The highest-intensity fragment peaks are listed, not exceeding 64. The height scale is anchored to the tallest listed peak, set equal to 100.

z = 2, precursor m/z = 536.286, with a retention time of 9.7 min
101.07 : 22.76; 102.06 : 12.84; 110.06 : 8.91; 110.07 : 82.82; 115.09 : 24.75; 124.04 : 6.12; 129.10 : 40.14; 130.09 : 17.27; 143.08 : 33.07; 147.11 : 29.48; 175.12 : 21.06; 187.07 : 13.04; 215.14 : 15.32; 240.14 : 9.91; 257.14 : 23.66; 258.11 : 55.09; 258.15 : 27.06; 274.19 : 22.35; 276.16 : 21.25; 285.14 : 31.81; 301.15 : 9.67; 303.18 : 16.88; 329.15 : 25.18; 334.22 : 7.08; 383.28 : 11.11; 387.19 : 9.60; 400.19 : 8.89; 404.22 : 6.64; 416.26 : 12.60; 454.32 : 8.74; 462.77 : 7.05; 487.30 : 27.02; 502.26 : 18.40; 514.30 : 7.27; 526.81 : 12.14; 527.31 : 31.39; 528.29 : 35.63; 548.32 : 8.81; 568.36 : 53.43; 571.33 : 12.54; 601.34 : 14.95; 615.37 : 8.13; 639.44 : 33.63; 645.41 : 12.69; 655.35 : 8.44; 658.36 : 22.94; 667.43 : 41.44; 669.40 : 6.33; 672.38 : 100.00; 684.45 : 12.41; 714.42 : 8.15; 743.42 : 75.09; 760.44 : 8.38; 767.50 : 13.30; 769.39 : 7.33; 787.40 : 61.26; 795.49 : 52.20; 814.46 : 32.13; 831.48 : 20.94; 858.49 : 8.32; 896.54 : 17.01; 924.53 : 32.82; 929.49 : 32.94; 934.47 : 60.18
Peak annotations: {"175.12": "y1", "303.18": "y3", "416.26": "y4", "487.30": "y5", "615.37": "y6", "672.38": "y7", "743.42": "y8", "814.46": "y9", "929.49": "y10", "143.08": "b2", "258.11": "b3", "329.15": "b4", "400.19": "b5", "769.39": "b9", "655.35": "y7-NH3", "115.09": "a2", "301.15": "a4", "101.07": "imm Q"}
Peptide: AADAAGQALGAR
Confidence in the match: 99%
Competing matches: none in contention
Modified residues: none | Elemental formula: C43H74N16O16 | Share of listed intensity explained: 34% | Protein match: O-antigen ligase-related protein (DEACI_0241, A0A8S0Y1L6) | Protein's organism: Acididesulfobacillus acetoxydans | Measured neutral mass: 1070.557 Da | Residues whose order the peaks leave open: G10-A11

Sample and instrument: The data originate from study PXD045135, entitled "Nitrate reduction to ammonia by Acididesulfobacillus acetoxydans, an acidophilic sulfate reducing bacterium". Sample organism: Acididesulfobacillus acetoxydans. Digestion of the proteins employed trypsin. Mass spectrometer Orbitrap Exploris 480, fragmentation HCD.